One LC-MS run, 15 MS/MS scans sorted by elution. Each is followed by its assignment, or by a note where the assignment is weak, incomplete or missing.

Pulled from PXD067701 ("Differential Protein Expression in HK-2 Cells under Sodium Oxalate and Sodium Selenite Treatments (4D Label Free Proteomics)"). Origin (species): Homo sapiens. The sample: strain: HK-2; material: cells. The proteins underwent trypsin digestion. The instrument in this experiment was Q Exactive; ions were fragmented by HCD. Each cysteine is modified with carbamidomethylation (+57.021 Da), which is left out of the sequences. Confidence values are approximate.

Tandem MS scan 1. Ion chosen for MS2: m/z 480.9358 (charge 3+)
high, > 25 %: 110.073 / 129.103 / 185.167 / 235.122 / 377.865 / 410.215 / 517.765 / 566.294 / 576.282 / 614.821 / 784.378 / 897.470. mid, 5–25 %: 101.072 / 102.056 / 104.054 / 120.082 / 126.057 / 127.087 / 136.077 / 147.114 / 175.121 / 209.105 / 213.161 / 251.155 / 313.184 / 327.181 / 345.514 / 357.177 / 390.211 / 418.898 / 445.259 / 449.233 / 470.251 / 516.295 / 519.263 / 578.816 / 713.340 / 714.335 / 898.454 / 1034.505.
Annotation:
175.121: y1
390.211: y4
519.263: y5
576.282: y6
713.340: y7
357.177: y7²⁺
784.378: y8
897.470: y9
449.233: y9²⁺
1034.505: y10
517.765: y10²⁺
566.294: y11²⁺
377.865: y11³⁺
614.821: y12²⁺
410.215: y12³⁺
213.161: b2
185.167: a2
209.105: internal AH
235.122: internal PH
251.155: internal HL
445.259: internal PPHL
516.295: internal PPHLA
102.056: immonium E
110.073: immonium H
Best candidate: IVPPHLAHGESGAR
Match confidence: 0.99
Other candidates: none
Modified residues: none
Mass error: +15.4 ppm
Cleavages seen: 10 of 13
Species: Homo sapiens

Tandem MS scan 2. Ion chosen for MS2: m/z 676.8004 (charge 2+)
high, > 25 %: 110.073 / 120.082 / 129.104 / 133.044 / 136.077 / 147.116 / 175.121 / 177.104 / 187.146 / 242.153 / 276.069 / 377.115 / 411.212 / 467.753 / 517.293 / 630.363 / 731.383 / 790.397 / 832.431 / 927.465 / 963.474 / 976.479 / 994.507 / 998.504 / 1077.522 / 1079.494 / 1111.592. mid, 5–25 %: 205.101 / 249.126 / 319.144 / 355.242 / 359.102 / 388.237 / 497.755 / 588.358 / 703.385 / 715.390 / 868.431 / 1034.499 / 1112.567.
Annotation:
175.121: y1
388.237: y4
630.363: y6
790.397: y7
976.479: y8
1077.522: y9
276.069: b2
377.115: b3
359.102: b3-H2O
133.044: a1
Best candidate: CDTWCIEAAAR
Match confidence: 0.99
Other candidates: none
Modified residues: only the fixed ones
Mass error: +15.8 ppm
Cleavages seen: 6 of 10
Species: Homo sapiens

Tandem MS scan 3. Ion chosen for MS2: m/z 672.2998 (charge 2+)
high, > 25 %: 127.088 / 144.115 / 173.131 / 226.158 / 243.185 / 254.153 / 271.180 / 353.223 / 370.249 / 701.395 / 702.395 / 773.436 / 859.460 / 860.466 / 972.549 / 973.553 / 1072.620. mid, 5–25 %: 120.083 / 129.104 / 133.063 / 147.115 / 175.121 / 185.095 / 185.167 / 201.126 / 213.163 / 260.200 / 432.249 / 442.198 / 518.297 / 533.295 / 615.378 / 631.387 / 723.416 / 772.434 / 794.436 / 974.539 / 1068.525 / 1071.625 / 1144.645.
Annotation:
175.121: y1
518.297: y4
631.387: y5
794.436: y6
1068.525: y8
271.180: y2-NH3
Best candidate: DCCNYITELR
Match confidence: 0.85
Other candidates: none
Modified residues: only the fixed ones
Mass error: +15.2 ppm
Cleavages seen: 5 of 9
Species: Homo sapiens

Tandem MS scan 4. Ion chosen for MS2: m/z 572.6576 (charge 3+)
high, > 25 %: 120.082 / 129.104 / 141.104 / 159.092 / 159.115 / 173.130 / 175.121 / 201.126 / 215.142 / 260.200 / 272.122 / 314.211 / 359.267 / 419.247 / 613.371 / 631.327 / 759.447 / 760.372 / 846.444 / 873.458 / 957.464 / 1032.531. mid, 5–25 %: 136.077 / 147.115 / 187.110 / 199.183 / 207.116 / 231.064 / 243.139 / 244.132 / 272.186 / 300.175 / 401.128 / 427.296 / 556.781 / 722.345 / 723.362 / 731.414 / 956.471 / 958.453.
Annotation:
147.115: y1
759.447: y7
201.126: b2
314.211: b3
427.296: b4
129.104: y1-H2O
173.130: a2
159.092: immonium W
Best candidate: TVIIEQSWGSPK[Carbamyl]VTK
Match confidence: 0.35
Other candidates: none

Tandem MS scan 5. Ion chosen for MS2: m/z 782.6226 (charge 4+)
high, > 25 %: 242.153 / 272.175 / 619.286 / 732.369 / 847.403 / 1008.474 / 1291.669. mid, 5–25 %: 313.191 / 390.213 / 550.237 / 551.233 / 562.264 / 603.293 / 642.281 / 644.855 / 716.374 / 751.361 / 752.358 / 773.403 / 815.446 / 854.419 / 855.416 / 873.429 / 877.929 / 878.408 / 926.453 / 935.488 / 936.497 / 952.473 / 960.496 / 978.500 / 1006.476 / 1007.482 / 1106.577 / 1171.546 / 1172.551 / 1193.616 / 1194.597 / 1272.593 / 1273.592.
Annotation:
390.213: y4
562.264: y6
619.286: y7
732.369: y8
847.403: y9
242.153: b2
313.191: b3
Best candidate: LQAALDDEEAGGRPAMEPGN[Deamidated]GSLDLGGDSAGR
Match confidence: 0.35
Other candidates: none

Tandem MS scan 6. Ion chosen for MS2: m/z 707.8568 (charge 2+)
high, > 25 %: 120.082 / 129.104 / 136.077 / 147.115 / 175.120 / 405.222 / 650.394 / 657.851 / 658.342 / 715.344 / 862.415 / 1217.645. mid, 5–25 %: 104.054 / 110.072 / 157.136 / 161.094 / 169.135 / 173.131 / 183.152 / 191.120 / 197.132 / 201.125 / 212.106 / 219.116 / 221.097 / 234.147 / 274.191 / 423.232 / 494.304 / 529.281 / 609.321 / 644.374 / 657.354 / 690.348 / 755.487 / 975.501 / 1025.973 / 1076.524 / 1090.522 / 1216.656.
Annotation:
147.115: y1
234.147: y2
494.304: y4
650.394: y6
129.104: y1-H2O
975.501: y9-H2O
120.082: immonium F
136.077: immonium Y
Best candidate: YGNSDDIGVFLSK
Match confidence: 0.70
Other candidates: none

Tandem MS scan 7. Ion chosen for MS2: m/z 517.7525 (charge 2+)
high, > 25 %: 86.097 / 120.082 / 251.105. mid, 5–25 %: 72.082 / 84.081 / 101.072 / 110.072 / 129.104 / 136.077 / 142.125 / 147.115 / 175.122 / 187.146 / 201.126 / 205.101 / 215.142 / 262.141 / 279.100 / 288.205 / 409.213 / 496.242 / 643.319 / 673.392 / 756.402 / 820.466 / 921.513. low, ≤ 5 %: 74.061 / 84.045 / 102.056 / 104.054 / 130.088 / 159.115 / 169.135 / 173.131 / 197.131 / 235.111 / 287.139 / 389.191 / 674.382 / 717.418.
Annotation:
147.115: y1
262.141: y2
409.213: y3
496.242: y4
643.319: y5
756.402: y6
279.100: b2
129.104: y1-H2O
130.088: y1-NH3
251.105: a2
235.111: internal FS
84.081: immonium K-NH3
86.097: immonium L/I
120.082: immonium F
136.077: immonium Y
Best candidate: DYIFSFDK
Match confidence: 0.99
Other candidates: none
Modified residues: none
Mass error: +14.3 ppm
Cleavages seen: 6 of 7
Species: Homo sapiens

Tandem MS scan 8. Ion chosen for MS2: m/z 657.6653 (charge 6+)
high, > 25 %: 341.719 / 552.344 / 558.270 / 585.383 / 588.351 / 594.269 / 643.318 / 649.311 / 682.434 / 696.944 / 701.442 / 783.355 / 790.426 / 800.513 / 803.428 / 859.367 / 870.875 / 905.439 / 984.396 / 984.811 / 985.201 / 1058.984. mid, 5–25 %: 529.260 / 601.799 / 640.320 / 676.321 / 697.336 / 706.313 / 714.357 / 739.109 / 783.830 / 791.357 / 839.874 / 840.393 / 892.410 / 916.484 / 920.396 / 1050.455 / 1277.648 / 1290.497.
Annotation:
676.321: y5
791.357: y6
920.396: y7
839.874: y13²⁺
1058.984: y17²⁺
Best candidate: ILFSPFFHPGNSIHTQPEVILHQNHEEDNCVQR picked at isotope +1
Match confidence: 0.55
Other candidates: none

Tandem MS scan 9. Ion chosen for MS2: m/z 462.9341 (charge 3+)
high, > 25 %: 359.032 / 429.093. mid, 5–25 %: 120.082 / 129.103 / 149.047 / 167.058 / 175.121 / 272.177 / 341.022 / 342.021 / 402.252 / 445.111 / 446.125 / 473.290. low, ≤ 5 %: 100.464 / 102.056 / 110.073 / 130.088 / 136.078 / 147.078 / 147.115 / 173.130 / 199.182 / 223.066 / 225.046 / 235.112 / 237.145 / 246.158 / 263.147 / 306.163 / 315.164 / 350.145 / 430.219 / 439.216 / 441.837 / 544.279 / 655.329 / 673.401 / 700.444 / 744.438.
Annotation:
175.121: y1
402.252: y4
473.290: y5
237.145: y5²⁺
673.401: y7
744.438: y8
544.279: b6
147.078: a2
Best candidate: SSGLQAVASIAGGIR
Match confidence: 0.75
Other candidates: none

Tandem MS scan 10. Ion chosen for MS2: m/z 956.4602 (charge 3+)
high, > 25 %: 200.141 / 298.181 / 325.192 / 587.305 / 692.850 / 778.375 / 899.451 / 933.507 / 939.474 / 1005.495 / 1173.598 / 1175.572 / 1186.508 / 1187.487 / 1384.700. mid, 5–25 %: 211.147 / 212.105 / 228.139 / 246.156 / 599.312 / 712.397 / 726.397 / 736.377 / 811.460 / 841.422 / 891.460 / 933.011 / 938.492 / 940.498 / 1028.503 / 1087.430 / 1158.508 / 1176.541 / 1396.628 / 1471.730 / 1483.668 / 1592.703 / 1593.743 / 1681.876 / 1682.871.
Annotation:
778.375: y6
891.460: y7
1005.495: y8
1173.598: y10
587.305: y10²⁺
1384.700: y12
692.850: y12²⁺
1471.730: y13
736.377: y13²⁺
1681.876: y15
841.422: y15²⁺
1087.430: b9
1186.508: b10
1396.628: b12
1483.668: b13
298.181: internal PIS
1682.871: y15+i
Best candidate: GHILCCECGVPISPNPANICVACLR
Match confidence: 0.90
Other candidates: none
Modified residues: only the fixed ones
Mass error: +14.6 ppm
Cleavages seen: 8 of 24
Species: Homo sapiens

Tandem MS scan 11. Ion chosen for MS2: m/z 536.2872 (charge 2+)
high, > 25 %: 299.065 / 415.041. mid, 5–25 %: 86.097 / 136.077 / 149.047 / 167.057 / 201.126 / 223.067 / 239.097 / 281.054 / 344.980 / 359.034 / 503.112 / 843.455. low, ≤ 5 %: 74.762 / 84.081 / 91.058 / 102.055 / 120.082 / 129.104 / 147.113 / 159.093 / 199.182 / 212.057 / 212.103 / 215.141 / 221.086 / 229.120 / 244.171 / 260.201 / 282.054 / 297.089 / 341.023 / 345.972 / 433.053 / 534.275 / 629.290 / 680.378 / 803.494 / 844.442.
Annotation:
147.113: y1
260.201: y2
680.378: y5
843.455: y6
229.120: b2
129.104: y1-H2O
201.126: a2
534.275: internal SFWL
84.081: immonium K-NH3
86.097: immonium L/I
120.082: immonium F
136.077: immonium Y
159.093: immonium W
Best candidate: DIYSFWLK
Match confidence: 0.55
Other candidates: none

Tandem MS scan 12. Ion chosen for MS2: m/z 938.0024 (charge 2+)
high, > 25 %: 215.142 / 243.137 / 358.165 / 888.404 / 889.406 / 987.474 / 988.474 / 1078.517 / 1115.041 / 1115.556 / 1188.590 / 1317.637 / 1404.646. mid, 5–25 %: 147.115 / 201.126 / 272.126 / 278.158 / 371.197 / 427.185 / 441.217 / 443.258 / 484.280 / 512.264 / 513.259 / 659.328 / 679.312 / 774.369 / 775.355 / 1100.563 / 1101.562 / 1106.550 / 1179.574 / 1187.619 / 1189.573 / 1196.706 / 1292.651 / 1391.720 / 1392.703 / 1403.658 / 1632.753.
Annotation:
679.312: y7
1078.517: y10
1179.574: y11
1292.651: y12
1391.720: y13
272.126: b3
371.197: b4
484.280: b5
Best candidate: GDVVIVLTGWRPGSGFTN
Match confidence: 0.90
Other candidates: none
Modified residues: none
Mass error: +11.5 ppm
Cleavages seen: 7 of 17
Species: Homo sapiens

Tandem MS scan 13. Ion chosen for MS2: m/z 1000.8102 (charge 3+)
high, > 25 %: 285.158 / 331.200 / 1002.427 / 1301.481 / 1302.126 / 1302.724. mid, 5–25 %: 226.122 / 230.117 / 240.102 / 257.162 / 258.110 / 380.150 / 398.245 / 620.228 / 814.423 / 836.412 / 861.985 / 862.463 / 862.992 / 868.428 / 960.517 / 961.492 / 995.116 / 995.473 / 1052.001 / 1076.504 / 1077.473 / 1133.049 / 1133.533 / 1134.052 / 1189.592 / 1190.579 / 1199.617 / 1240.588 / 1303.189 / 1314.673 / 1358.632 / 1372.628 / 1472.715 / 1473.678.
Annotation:
331.200: y3
1314.673: y12
1133.049: y19²⁺
258.110: b2
240.102: b2-H2O
620.228: b5-NH3
230.117: a2
995.116: p-NH3³⁺
Best candidate: QETYDVYCYVDHLDGDVFHLTVPSK
Match confidence: 0.60
Other candidates: none

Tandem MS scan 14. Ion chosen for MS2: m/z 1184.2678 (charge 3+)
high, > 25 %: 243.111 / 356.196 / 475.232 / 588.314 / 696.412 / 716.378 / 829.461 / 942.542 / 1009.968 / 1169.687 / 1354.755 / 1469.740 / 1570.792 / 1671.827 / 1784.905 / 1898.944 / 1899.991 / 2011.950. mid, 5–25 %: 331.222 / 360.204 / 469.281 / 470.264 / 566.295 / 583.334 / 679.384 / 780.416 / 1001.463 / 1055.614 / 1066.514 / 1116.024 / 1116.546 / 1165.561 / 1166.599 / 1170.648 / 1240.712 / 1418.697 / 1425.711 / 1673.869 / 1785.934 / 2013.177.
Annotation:
331.222: y2
588.314: y5
716.378: y7
1009.968: y18²⁺
1066.514: y19²⁺
1001.463: y18-NH3²⁺
470.264: b5-H2O
Best candidate: SISTVNLSENSSVVIPPPDYLECLSMGAAADRR picked at isotope +2
Match confidence: 0.40
Other candidates: SISTVN[Deamidated]LSENSSVVIPPPDYLECLSMGAAADRR picked at isotope +1, 0.10; SISTVNLSEN[Deamidated]SSVVIPPPDYLECLSMGAAADRR picked at isotope +1, 0.05
The 1 Da shift has two readings: isotope or deamidation.

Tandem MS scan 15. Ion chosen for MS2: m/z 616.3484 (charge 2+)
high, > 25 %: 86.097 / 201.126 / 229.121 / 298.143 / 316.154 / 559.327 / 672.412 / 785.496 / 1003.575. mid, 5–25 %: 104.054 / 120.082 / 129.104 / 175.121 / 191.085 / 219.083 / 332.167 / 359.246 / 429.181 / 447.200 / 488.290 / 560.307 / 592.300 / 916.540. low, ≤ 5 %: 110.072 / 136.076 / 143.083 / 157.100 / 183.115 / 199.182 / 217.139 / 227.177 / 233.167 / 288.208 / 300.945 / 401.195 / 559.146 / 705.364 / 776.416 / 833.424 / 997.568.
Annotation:
175.121: y1
288.208: y2
359.246: y3
488.290: y4
559.327: y5
672.412: y6
785.496: y7
916.540: y8
1003.575: y9
229.121: b2
316.154: b3
447.200: b4
298.143: b3-H2O
429.181: b4-H2O
201.126: a2
199.182: internal IL-CO
219.083: internal SM
227.177: internal IL
332.167: internal ISM
86.097: immonium L/I
104.054: immonium M
Best candidate: DISMILAEAIR
Match confidence: 0.99
Other candidates: none
Modified residues: none
Mass error: +14.6 ppm
Cleavages seen: 9 of 10